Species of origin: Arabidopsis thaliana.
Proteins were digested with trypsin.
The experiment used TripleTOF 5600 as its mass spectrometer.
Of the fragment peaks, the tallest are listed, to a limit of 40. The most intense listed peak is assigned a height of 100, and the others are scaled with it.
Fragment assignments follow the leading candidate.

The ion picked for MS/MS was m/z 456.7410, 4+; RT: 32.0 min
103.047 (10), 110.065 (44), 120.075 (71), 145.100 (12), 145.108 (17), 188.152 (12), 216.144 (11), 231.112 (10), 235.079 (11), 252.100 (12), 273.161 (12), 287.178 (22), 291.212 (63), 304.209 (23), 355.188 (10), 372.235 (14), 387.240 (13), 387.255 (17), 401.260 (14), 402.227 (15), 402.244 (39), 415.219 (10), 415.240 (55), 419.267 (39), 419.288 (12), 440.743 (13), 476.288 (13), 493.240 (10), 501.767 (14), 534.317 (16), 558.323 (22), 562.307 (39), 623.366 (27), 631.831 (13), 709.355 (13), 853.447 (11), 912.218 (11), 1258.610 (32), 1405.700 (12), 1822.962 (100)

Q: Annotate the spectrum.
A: 291.212 y1 | 419.267 y2 | 623.366 y4 | 501.767 y7 2+ | 631.831 y9 2+ | 216.144 b1 | 415.240 b3 | 562.307 b4 | 709.355 b5 | 1258.610 b10 | 1405.700 b11 | 401.260 y2-H2O | 402.244 y2-NH3 | 188.152 a1 | 387.240 a3 | 534.317 a4 | 440.743 precursor-CH4SO 4+ | 145.108 cleaved tag

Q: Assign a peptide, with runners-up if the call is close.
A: (itraq4)-AAQFM(ox)LNHQGFQK(itraq4) (confidence 99%)

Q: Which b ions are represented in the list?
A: b1, b3, b4, b5, b10 and b11.